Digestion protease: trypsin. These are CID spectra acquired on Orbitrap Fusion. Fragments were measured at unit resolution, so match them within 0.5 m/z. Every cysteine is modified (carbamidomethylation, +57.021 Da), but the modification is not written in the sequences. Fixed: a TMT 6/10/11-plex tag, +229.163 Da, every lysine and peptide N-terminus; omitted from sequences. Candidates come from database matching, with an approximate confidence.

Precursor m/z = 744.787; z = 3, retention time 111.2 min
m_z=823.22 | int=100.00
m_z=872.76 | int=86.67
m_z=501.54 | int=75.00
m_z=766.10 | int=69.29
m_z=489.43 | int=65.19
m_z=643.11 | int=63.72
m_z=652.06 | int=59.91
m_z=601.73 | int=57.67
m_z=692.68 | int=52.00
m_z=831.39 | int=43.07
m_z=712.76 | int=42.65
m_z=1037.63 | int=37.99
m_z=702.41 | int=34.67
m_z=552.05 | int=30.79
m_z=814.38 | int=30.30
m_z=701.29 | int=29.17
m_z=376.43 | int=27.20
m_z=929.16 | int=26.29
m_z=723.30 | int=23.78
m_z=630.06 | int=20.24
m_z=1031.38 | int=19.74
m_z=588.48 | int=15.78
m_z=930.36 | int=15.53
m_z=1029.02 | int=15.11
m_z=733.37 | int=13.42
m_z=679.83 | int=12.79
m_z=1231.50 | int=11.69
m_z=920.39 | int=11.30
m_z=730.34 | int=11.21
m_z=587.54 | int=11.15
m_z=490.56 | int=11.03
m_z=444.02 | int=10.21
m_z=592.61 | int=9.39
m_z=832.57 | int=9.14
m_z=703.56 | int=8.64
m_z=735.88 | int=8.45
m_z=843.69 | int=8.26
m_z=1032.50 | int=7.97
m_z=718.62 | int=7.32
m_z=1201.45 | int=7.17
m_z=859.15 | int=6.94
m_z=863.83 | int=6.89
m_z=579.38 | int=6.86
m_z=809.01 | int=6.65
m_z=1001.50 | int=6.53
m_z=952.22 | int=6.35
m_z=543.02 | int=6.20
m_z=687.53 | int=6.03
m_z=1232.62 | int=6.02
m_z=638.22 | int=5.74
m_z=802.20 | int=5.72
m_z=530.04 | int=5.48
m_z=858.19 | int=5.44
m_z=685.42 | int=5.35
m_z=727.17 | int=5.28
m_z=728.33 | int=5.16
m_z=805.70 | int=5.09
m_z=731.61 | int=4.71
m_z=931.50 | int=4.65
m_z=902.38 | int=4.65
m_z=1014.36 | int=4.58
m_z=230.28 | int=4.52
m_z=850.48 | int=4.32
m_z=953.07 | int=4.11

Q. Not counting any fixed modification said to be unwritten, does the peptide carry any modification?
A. Nope.

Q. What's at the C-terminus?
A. Lysine (K)

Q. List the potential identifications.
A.
  VKAEDTVTVENVLK - 99%

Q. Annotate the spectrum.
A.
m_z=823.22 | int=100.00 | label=b11 2+
m_z=872.76 | int=86.67 | label=b12 2+
m_z=501.54 | int=75.00 | label=b5 2+
m_z=766.10 | int=69.29 | label=b10 2+
m_z=489.43 | int=65.19 | label=y2
m_z=643.11 | int=63.72 | label=b8-H2O 2+
m_z=652.06 | int=59.91 | label=b8 2+
m_z=601.73 | int=57.67 | label=b7 2+
m_z=692.68 | int=52.00 | label=none
m_z=831.39 | int=43.07 | label=y5
m_z=712.76 | int=42.65 | label=none
m_z=1037.63 | int=37.99 | label=none
m_z=702.41 | int=34.67 | label=y4
m_z=552.05 | int=30.79 | label=b6 2+
m_z=814.38 | int=30.30 | label=none
m_z=701.29 | int=29.17 | label=b9 2+
m_z=376.43 | int=27.20 | label=y1
m_z=929.16 | int=26.29 | label=b13 2+
m_z=723.30 | int=23.78 | label=none
m_z=630.06 | int=20.24 | label=none
m_z=1031.38 | int=19.74 | label=y7
m_z=588.48 | int=15.78 | label=y3
m_z=930.36 | int=15.53 | label=none
m_z=1029.02 | int=15.11 | label=none
m_z=733.37 | int=13.42 | label=none
m_z=679.83 | int=12.79 | label=none
m_z=1231.50 | int=11.69 | label=y9
m_z=920.39 | int=11.30 | label=b13-H2O 2+ or b13-NH3 2+
m_z=730.34 | int=11.21 | label=none
m_z=587.54 | int=11.15 | label=none
m_z=490.56 | int=11.03 | label=y2 13C
m_z=444.02 | int=10.21 | label=b4 2+
m_z=592.61 | int=9.39 | label=none
m_z=832.57 | int=9.14 | label=y5 13C
m_z=703.56 | int=8.64 | label=y4 13C
m_z=735.88 | int=8.45 | label=none
m_z=843.69 | int=8.26 | label=none
m_z=1032.50 | int=7.97 | label=y7 13C
m_z=718.62 | int=7.32 | label=none
m_z=1201.45 | int=7.17 | label=none
m_z=859.15 | int=6.94 | label=none
m_z=863.83 | int=6.89 | label=none
m_z=579.38 | int=6.86 | label=none
m_z=809.01 | int=6.65 | label=none
m_z=1001.50 | int=6.53 | label=b5
m_z=952.22 | int=6.35 | label=none
m_z=543.02 | int=6.20 | label=none
m_z=687.53 | int=6.03 | label=none
m_z=1232.62 | int=6.02 | label=y9 13C
m_z=638.22 | int=5.74 | label=none
m_z=802.20 | int=5.72 | label=none
m_z=530.04 | int=5.48 | label=none
m_z=858.19 | int=5.44 | label=none
m_z=685.42 | int=5.35 | label=y4-NH3
m_z=727.17 | int=5.28 | label=none
m_z=728.33 | int=5.16 | label=none
m_z=805.70 | int=5.09 | label=none
m_z=731.61 | int=4.71 | label=none
m_z=931.50 | int=4.65 | label=none
m_z=902.38 | int=4.65 | label=none
m_z=1014.36 | int=4.58 | label=none
m_z=230.28 | int=4.52 | label=none
m_z=850.48 | int=4.32 | label=none
m_z=953.07 | int=4.11 | label=none

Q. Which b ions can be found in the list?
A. b4, b5, b6, b7, b8, b9, b10, b11, b12 and b13.